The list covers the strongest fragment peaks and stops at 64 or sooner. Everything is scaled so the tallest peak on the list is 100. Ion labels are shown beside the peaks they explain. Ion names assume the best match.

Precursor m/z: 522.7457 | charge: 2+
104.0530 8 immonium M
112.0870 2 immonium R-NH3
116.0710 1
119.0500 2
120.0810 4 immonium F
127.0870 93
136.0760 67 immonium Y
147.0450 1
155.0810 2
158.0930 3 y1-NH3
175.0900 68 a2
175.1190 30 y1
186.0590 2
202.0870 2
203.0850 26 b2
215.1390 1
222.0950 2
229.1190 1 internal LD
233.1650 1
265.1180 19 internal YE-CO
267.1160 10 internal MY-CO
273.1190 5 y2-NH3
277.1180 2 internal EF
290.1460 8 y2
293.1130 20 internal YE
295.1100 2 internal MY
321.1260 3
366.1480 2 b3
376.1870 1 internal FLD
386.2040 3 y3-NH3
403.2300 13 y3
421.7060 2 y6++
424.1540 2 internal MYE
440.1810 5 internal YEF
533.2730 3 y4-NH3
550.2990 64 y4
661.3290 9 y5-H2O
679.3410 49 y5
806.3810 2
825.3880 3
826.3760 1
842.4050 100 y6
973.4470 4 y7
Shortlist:
#1 AMYEFLDR | high, 99%
Chemical formula: C47H69N11O14S
Theoretical neutral mass: 1043.4746 Da
Precursor mass error: +2.1 ppm
Backbone bonds with an ion: 7 of 7
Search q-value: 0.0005
Source protein: Large ribosomal subunit protein uL5 (rplE, Q2SU39)
Residues whose order the peaks leave open: none

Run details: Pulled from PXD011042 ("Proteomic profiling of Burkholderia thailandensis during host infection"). The study covers Homo sapiens and Burkholderia thailandensis. Experimental condition: extract: total lysate (input); fraction: gel band 9. Proteins were proteolysed with trypsin. Tandem mass spectra were obtained on Q Exactive.